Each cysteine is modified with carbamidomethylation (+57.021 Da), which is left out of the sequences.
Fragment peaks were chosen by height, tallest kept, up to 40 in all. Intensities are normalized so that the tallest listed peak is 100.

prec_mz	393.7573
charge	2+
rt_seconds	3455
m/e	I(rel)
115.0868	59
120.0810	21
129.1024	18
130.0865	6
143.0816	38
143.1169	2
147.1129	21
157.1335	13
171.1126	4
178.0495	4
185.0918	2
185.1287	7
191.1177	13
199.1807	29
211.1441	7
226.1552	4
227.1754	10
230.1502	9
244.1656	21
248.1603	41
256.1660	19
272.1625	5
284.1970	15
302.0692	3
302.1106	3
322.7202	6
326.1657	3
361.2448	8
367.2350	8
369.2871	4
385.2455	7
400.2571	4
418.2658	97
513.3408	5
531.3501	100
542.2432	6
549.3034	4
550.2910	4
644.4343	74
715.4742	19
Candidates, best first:
1) AAIIGLTK	near certain, 99%
PTMs: none | Calculated mass: 785.5011 Da | Mass error: -1.3 ppm | Explained intensity: 85% | From protein: 3-oxoacyl-[acyl-carrier-protein] reductase (BSQ49_03610, A0A3Q8CLK0)
Annotated peaks: 531.3501 [y5], 418.2658 [y4], 644.4343 [y6], 115.0868 [a2], 248.1603 [y2], 143.0816 [b2], 199.1807 [int(II-CO)], 147.1129 [y1], 256.1660 [b3], 715.4742 [y7], 129.1024 [y1-H2O], 284.1970 [int(IIG)], 157.1335 [int(AI-CO)], 227.1754 [int(II)], 230.1502 [y2-H2O], 361.2448 [y3], 385.2455 [precursor-NH3++], 185.1287 [int(AI)], 130.0865 [y1-NH3], 322.7202 [y6++], 513.3408 [y5-H2O], 272.1625 [int(GLT)], 171.1126 [int(IG)], 400.2571 [y4-H2O], 143.1169 [int(IG-CO)]

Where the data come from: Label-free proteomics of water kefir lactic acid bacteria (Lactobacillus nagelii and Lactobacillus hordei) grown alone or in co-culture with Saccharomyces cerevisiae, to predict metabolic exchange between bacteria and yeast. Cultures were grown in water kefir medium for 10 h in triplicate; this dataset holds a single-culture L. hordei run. The sample: organism: Liquorilactobacillus hordei; strain: TMW 1.1822; material: whole culture cells; treatment: none (single culture); time: 10 hour; medium: water kefir medium. The protease here was trypsin. Instrument: Q Exactive HF, HCD.